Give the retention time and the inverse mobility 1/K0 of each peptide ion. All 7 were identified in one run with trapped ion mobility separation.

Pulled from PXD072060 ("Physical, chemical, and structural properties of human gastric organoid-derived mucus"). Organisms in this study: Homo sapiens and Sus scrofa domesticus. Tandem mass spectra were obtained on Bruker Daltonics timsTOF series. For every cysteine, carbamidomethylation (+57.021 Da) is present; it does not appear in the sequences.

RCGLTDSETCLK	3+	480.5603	40.5	0.759
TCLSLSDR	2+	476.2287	31.6	0.776
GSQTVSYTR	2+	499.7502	9.9	0.801
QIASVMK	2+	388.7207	31.0	0.736
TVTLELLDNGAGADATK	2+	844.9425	49.8	1.022
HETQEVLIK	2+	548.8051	43.6	0.869
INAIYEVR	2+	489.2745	40.2	0.800